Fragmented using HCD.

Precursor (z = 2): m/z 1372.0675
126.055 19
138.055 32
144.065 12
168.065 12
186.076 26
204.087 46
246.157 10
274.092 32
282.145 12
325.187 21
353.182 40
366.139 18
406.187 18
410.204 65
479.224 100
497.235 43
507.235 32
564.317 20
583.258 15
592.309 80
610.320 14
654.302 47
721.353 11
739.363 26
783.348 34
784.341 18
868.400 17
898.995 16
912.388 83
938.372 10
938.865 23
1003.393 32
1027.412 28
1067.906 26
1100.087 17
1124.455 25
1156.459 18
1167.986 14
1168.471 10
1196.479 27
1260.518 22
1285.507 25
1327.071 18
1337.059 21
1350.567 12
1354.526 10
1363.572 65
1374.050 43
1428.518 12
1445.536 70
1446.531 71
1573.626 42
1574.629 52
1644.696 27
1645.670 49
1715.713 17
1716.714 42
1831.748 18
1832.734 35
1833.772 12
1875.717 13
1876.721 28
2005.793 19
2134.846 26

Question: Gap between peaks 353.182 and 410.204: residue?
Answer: Peak-to-peak difference 57.022; matches glycine (G), residue mass 57.021.

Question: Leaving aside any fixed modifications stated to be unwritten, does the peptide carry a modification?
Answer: Yes, modified as follows: cyclisation to pyroglutamate on the N-terminus, carbamidomethylation on C10, carbamidomethylation on C14 and carbamidomethylation on C22.

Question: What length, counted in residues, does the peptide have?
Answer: It contains 24 residues.

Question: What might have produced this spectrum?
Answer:
  (-17.03)-QLGAGSIEEC(+57.02)AAKC(+57.02)EEDEEFTC(+57.02)RA, 99%

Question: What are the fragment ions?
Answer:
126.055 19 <n/a>
138.055 32 <n/a>
144.065 12 <n/a>
168.065 12 <n/a>
186.076 26 <n/a>
204.087 46 <n/a>
246.157 10 <y2>
274.092 32 <n/a>
282.145 12 <b3>
325.187 21 <a4>
353.182 40 <b4>
366.139 18 <n/a>
406.187 18 <y3>
410.204 65 <b5>
479.224 100 <b6-H2O>
497.235 43 <b6>
507.235 32 <y4>
564.317 20 <n/a>
583.258 15 <n/a>
592.309 80 <b7-H2O>
610.320 14 <b7>
654.302 47 <y5>
721.353 11 <b8-H2O>
739.363 26 <b8>
783.348 34 <y6>
784.341 18 <n/a>
868.400 17 <b9>
898.995 16 <n/a>
912.388 83 <y7>
938.372 10 <y15++>
938.865 23 <n/a>
1003.393 32 <n/a>
1027.412 28 <y8>
1067.906 26 <n/a>
1100.087 17 <n/a>
1124.455 25 <n/a>
1156.459 18 <y9>
1167.986 14 <n/a>
1168.471 10 <n/a>
1196.479 27 <n/a>
1260.518 22 <n/a>
1285.507 25 <y10>
1327.071 18 <n/a>
1337.059 21 <n/a>
1350.567 12 <n/a>
1354.526 10 <n/a>
1363.572 65 <n/a>
1374.050 43 <n/a>
1428.518 12 <y11-NH3>
1445.536 70 <y11>
1446.531 71 <y11 isotope>
1573.626 42 <y12>
1574.629 52 <y12 isotope>
1644.696 27 <n/a>
1645.670 49 <n/a>
1715.713 17 <y14>
1716.714 42 <b16>
1831.748 18 <b17>
1832.734 35 <n/a>
1833.772 12 <n/a>
1875.717 13 <y15>
1876.721 28 <y15 isotope>
2005.793 19 <n/a>
2134.846 26 <n/a>